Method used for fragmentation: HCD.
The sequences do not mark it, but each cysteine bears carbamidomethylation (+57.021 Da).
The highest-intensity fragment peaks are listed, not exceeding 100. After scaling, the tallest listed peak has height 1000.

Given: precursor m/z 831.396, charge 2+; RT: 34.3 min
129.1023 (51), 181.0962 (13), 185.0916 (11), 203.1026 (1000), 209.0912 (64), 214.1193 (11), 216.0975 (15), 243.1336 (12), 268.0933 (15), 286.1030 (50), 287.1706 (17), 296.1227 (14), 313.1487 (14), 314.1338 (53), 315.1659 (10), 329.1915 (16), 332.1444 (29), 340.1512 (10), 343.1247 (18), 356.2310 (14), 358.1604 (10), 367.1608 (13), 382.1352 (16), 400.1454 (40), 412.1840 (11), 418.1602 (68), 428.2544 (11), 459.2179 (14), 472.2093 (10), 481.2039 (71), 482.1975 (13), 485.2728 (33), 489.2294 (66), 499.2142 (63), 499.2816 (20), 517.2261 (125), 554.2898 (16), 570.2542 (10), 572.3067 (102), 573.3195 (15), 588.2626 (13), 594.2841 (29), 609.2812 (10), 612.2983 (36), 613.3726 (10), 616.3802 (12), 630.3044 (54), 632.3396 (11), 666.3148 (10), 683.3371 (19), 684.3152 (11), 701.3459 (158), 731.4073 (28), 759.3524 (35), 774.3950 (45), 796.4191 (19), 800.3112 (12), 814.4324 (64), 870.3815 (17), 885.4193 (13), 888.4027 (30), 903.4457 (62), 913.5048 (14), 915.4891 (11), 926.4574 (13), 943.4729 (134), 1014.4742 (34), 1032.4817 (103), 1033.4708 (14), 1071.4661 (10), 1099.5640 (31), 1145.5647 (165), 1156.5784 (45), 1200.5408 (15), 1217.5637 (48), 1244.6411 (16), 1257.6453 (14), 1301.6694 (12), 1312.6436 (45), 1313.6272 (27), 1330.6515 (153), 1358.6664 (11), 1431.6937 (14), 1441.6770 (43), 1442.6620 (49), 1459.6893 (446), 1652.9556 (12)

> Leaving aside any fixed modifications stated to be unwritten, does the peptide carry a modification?
No, nothing to report.

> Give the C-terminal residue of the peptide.
Serine, written S.

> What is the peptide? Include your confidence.
DSTGGVLEESNKIEPS
Confidence in the match: near certain

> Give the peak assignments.
203.1026	y2
1459.6893	b14
1145.5647	y10
1330.6515	b13
517.2261	b6
1032.4817	y9
418.1602	b5
489.2294	a6
499.2142	b6-H2O
903.4457	y8
630.3044	b7
314.1338	y3-H2O
286.1030	b3-H2O
1442.6620	b14-NH3
1217.5637	b12
1312.6436	b13-H2O
774.3950	y7
1441.6770	b14-H2O
400.1454	b5-H2O
612.2983	b7-H2O
759.3524	b8
1014.4742	y9-H2O
485.2728	int. NKIE
888.4027	b9
332.1444	y3
1313.6272	b13-NH3
343.1247	b4-H2O
870.3815	b9-H2O
1244.6411	y11
1200.5408	b12-NH3
216.0975	int. TGG
573.3195	y5
1431.6937	a14
356.2310	int. NKI
459.2179	int. ESNK
885.4193	y8-H2O
1301.6694	y12
243.1336	int. LE
1358.6664	y13
214.1193	int. GGV
185.0916	y2-H2O
1071.4661	b11-H2O
609.2812	b12++
315.1659	int. TGGV

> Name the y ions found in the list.
y2, y3, y5, y7, y8, y9, y10, y11, y12 and y13.

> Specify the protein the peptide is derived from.
Protein-lysine methyltransferase METTL21C (METTL21C, Q5VZV1), residues 36 to 51.

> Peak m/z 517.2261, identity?
The ion observed at m/z 517.2261 is b6. It represents the first 6 residues (DSTGGV), charge 1+.

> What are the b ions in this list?
b5, b6, b7, b8, b9, b12, b13 and b14.